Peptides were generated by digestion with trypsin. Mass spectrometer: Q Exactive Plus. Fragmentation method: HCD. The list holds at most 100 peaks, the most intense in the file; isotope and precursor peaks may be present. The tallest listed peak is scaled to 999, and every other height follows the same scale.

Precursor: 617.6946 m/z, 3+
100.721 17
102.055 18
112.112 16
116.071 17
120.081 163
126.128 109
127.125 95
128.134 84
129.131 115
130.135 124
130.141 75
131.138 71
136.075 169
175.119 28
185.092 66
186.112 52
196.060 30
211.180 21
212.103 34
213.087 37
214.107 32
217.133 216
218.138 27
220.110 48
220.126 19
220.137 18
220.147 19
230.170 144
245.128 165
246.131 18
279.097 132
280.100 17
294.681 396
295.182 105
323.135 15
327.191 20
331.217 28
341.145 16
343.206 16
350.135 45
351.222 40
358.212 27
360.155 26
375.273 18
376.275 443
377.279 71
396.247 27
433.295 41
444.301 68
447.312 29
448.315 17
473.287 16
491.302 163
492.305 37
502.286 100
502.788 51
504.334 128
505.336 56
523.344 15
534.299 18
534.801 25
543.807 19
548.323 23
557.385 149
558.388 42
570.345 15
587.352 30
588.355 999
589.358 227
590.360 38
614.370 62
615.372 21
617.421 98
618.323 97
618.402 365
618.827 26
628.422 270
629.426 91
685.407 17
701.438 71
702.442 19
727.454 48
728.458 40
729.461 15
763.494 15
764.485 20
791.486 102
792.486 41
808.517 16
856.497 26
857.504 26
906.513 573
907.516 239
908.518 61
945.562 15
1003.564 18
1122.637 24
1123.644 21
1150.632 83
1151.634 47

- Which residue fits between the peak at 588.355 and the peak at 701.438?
  The distance between the peaks is 113.083, which fits the residue mass of leucine or isoleucine (L/I), 113.084.

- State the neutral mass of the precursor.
  First m/z − 1.00728, then × 3: 1850.062 Da.

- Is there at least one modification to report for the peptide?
  Yes. Modification list: a TMT 6/10/11-plex tag on the N-terminus and a TMT 6/10/11-plex tag on K12.

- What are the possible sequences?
  (+229.16)-TLLAYDPFLPDK(+229.16)
Reliability: near certain

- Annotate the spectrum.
  376.275 (y1) | 491.302 (y2) | 588.355 (y3) | 294.681 (y3²⁺) | 701.438 (y4) | 351.222 (y4²⁺) | 945.562 (y6) | 473.287 (y6²⁺) | 331.217 (b1) | 444.301 (b2) | 557.385 (b3) | 628.422 (b4) | 791.486 (b5) | 906.513 (b6) | 1003.564 (b7) | 1150.632 (b8) | 570.345 (y3-H2O) | 763.494 (a5) | 1122.637 (a8) | 185.092 (internal-DP-CO) | 213.087 (internal-DP) | 217.133 (internal-PF-CO) | 245.128 (internal-PF) | 279.097 (internal-YD) | 350.135 (internal-AYD) | 358.212 (internal-PFL) | 360.155 (internal-DPF) | 120.081 (immonium F) | 136.075 (immonium Y) | 230.170 (cleaved tag) | 126.128 (reporter ion) | 127.125 (reporter ion) | 128.134 (reporter ion) | 129.131 (reporter ion) | 130.135 (reporter ion) | 130.141 (reporter ion) | 131.138 (reporter ion) | 218.138 (internal-PF-CO 13C) | 246.131 (internal-PF 13C) | 280.100 (internal-YD 13C) | 295.182 (y3²⁺ 13C) | 377.279 (y1 13C) | 492.305 (y2 13C) | 558.388 (b3 13C) | 589.358 (y3 13C) | 590.360 (y3 13C2) | 629.426 (b4 13C) | 702.442 (y4 13C) | 792.486 (b5 13C) | 907.516 (b6 13C) | 908.518 (b6 13C2) | 1123.644 (a8 13C) | 1151.634 (b8 13C)

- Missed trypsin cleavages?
  No site was missed.

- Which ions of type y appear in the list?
  y1, y2, y3, y4 and y6.